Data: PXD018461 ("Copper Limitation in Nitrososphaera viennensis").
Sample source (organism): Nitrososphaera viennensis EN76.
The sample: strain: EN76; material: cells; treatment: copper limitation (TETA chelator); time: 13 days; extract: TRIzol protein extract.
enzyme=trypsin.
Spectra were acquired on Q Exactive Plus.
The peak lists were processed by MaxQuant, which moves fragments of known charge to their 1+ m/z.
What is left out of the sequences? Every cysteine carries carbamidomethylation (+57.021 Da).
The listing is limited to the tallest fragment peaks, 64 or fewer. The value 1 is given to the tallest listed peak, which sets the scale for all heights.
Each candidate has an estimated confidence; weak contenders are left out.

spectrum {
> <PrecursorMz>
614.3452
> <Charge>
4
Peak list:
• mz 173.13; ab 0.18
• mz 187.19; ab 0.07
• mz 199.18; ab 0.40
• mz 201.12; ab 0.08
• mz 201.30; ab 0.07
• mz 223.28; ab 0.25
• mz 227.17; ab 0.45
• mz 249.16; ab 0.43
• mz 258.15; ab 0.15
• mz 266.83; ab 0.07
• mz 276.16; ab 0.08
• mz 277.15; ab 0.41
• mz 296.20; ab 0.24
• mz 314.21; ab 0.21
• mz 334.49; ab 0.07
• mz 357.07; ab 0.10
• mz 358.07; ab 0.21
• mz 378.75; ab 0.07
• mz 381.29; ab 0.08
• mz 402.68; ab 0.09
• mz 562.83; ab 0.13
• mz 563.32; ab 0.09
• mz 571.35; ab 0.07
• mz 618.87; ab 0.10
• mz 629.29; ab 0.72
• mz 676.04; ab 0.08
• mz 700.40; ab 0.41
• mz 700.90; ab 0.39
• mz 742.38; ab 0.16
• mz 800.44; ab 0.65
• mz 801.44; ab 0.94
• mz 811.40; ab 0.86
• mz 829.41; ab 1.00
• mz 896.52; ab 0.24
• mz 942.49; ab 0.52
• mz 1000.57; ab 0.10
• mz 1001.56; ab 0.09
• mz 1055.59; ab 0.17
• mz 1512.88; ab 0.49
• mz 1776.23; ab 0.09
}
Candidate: VREEDISILYIVQHELLKEK
Match probability: 90%
Not ruled out: -
Mods: none; Elemental formula: C111H184N28O34; Calculated monoisotopic mass: 2453.3530 Da; Explained intensity: 65%; Bond coverage: 8 of 19; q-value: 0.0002; Protein: DNA-directed RNA polymerase subunit Rpo11 (rpoL, A0A060HNF8); Species: Nitrososphaera viennensis; Precursor neutral mass: 2453.352 Da; Stretches of unproven order: V1-D5, I11-Q13, H14-K18, E19-K20
Peak assignments: int IS-CO (173.13) | int IL-CO (199.18) | int IS (201.12) | int IL (227.17) | int LY-CO (249.16) | y2-H2O (258.15) | y2 (276.16) | int LY (277.15) | int ISI-H2O (296.20) | int ISI (314.21) | y10^2 (618.87) | b5 (629.29) | y11^2 (700.40) | b6 (742.38) | b7-H2O (811.40) | b7 (829.41) | y7 (896.52) | b8 (942.49) | y12 (1512.88)